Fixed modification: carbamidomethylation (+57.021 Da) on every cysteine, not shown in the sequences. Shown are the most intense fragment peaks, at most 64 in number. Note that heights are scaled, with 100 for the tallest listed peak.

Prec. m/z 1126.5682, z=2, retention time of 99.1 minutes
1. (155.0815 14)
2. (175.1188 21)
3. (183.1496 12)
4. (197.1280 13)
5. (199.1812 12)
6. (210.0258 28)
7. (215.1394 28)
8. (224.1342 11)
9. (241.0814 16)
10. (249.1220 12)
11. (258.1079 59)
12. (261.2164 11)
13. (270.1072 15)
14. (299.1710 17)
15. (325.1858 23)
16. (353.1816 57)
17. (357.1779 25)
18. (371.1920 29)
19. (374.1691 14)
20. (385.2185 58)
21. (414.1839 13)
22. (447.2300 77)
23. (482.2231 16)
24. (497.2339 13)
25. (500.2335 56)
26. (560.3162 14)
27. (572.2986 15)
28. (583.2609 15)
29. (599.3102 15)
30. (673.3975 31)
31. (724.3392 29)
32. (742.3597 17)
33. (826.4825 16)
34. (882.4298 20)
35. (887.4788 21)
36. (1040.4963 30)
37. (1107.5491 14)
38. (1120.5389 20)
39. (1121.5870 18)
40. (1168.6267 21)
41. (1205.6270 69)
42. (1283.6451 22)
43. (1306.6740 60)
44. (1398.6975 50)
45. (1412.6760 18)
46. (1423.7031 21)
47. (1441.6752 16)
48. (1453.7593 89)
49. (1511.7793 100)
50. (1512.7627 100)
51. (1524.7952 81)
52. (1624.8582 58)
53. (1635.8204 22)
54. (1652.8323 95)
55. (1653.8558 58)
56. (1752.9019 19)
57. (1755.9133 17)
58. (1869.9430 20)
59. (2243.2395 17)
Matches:
- EIQEVQAFTGNFVDLISGQR via the M+1 peak - fairly confident
Modifications: none
Calculated monoisotopic mass: 2250.1281 Da
Share of listed intensity explained: 47%
Precursor neutral mass: 2251.122 Da (M+1 peak)
Order taken from the database: E1-Q3, G10-D14, S17-Q19
Annotated peaks: 175.1188 -> y1; 215.1394 -> a2; 249.1220 -> int. FT; 258.1079 -> int. QE; 299.1710 -> int. VQA; 353.1816 -> b3-18; 357.1779 -> int. QEV; 371.1920 -> b3; 447.2300 -> y4; 482.2231 -> b4-18; 500.2335 -> b4; 560.3162 -> y5; 599.3102 -> b5; 673.3975 -> y6; 1205.6270 -> y11; 1306.6740 -> y12; 1453.7593 -> y13; 1524.7952 -> y14; 1635.8204 -> y15-17; 1652.8323 -> y15

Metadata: Biological source: Homo sapiens. The sample: material: lung tissue; clinical group: lung adenocarcinoma tumor; method: nanoLC-MS/MS, Q Exactive Plus, data-dependent, label-free. The digesting enzyme was trypsin. The technique used to fragment the peptides was HCD.